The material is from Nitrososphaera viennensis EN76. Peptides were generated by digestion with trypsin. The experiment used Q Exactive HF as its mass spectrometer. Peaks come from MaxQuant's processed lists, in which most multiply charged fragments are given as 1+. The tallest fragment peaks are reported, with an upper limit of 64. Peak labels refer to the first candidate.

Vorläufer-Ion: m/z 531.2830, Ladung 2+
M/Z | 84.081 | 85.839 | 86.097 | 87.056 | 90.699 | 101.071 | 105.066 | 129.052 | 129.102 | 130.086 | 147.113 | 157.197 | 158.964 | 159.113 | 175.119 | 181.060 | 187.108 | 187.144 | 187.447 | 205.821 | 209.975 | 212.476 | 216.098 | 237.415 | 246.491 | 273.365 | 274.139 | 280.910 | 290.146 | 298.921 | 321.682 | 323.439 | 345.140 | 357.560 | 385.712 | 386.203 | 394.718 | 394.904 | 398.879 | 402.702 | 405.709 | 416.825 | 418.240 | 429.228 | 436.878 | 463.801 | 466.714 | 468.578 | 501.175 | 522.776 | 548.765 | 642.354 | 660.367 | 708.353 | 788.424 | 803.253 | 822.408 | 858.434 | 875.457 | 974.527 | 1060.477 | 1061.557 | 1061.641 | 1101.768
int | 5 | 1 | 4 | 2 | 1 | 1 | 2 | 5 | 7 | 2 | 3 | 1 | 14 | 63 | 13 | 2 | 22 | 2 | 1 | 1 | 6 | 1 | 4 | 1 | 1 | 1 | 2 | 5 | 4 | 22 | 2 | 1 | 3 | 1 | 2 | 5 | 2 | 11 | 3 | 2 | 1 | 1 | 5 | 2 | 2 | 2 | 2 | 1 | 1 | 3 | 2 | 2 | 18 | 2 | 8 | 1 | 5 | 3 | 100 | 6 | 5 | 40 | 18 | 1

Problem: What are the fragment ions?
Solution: 84.081 -> Imm-K-NH3 | 86.097 -> Imm-L/I | 101.071 -> Imm-Q | 159.113 -> a2 | 175.119 -> y1 | 187.108 -> b2 | 216.098 -> internal SQ | 274.139 -> b3 | 290.146 -> y2 | 321.682 -> y5-H2O^2+ | 345.140 -> internal SQE | 385.712 -> y6-H2O^2+ | 386.203 -> y6-NH3^2+ | 394.718 -> y6^2+ | 418.240 -> y3 | 429.228 -> y7-H2O^2+ | 642.354 -> y5-H2O | 660.367 -> y5 | 788.424 -> y6 | 858.434 -> y7-NH3 | 875.457 -> y7 | 974.527 -> y8 | 1061.557 -> p

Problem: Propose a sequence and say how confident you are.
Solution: SVSQELKDR
Chance of being right: 0.99

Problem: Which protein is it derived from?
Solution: Small ribosomal subunit protein eS6 (rps6e, A0A060HTL8), residues 15 to 23.